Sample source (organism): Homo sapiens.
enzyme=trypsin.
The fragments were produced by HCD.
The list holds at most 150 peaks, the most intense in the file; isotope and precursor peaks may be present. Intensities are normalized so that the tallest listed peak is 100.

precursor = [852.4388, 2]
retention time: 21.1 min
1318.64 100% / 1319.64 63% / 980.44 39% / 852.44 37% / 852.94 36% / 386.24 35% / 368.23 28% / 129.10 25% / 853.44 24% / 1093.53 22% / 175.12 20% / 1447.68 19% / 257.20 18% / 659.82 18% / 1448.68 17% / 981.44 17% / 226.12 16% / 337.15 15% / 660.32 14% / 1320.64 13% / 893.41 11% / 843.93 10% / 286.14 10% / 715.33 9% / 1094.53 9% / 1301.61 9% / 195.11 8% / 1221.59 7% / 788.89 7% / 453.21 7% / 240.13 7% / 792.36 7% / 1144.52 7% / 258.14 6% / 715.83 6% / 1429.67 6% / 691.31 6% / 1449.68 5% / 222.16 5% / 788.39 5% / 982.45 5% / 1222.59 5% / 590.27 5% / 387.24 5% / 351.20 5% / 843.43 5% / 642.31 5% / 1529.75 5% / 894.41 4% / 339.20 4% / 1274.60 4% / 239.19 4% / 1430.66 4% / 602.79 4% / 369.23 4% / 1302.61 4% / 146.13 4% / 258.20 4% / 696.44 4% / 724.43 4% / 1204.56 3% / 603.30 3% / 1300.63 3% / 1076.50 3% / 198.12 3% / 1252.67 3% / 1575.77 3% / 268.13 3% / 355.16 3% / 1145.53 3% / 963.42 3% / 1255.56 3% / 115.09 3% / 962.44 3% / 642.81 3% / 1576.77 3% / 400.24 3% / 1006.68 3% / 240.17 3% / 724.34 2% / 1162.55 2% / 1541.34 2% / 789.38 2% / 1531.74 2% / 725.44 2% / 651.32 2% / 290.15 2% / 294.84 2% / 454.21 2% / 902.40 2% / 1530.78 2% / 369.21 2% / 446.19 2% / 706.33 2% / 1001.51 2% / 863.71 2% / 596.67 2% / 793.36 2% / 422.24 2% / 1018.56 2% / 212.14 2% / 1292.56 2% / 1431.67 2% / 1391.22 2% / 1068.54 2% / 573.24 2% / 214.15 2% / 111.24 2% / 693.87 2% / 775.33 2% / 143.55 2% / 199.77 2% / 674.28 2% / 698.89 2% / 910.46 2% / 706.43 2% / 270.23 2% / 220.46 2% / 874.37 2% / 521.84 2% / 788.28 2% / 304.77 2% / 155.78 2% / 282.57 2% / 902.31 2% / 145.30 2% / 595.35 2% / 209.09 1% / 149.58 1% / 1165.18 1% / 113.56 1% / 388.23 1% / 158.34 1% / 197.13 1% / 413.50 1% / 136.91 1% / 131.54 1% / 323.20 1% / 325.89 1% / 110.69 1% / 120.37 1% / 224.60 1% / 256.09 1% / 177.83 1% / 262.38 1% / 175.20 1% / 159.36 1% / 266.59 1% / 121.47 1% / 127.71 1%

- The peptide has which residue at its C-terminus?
  R, that is, arginine.

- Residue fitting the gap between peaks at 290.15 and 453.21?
  The difference is 163.06, which corresponds to tyrosine (Y), residue mass 163.06.

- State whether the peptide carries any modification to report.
  Yes, it bears deamidation on N13.

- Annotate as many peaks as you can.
  y11 = 1318.64; y11 13C = 1319.64; y8 = 980.44; precursor 2+ = 852.44; precursor 2+ 13C = 852.94; b3 = 386.24; b3-H2O = 368.23; precursor 2+ 13C2 = 853.44; y9 = 1093.53; y1 = 175.12; y12 = 1447.68; b2 = 257.20; y11 2+ = 659.82; y12 13C = 1448.68; y8 13C = 981.44; int. PQ = 226.12; int. EPQ-H2O = 337.15; y11 2+ 13C = 660.32; y11 13C2 = 1320.64; y7 = 893.41; precursor-NH3 2+ = 843.93; y12-H2O 2+ = 715.33; y9 13C = 1094.53; y11-NH3 = 1301.61; y10 = 1221.59; y13 2+ 13C = 788.89; y3 = 453.21; int. KE-H2O = 240.13; y6 = 792.36; int. KE = 258.14; y12-H2O 2+ 13C = 715.83; y12-H2O = 1429.67; y5 = 691.31; y12 13C2 = 1449.68; y13 2+ = 788.39; y8 13C2 = 982.45; y10 13C = 1222.59; y4 = 590.27; b3 13C = 387.24; precursor-H2O 2+ = 843.43; b13 = 1529.75; y7 13C = 894.41; int. PQI = 339.20; b2-H2O = 239.19; y12-H2O 13C = 1430.66; y10-NH3 2+ = 602.79; b3-H2O 13C = 369.23; y11-NH3 13C = 1302.61; b2 13C = 258.20; a6 = 696.44; b6 = 724.43; y10-NH3 = 1204.56; y11-H2O = 1300.63; y9-NH3 = 1076.50; int. PQ-CO = 198.12; y13 = 1575.77; int. EPQ = 355.16; y8-NH3 = 963.42; y8-H2O = 962.44; y13 13C = 1576.77; b2-NH3 = 240.17; y12 2+ = 724.34; y13 2+ 13C2 = 789.38; b6 13C = 725.44; y2 = 290.15; y3 13C = 454.21; b3-NH3 = 369.21; y6 13C = 793.36; y12-H2O 13C2 = 1431.67; y4-NH3 = 573.24; y6-NH3 = 775.33; y5-NH3 = 674.28; b6-H2O = 706.43

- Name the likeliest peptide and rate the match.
  KKEPQISTTTHYN[+0.9840]R (0.99)

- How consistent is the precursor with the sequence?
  -0.5 ppm, based on a calculated m/z of 852.4392.

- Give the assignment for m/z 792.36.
  The ion y6 gives the peak at m/z 792.36; it corresponds to the last 6 residues (TTHYNR), charge 1+.

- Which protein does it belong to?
  Receptor-type tyrosine-protein phosphatase zeta (PTPRZ1, P23471), residues 456 to 469.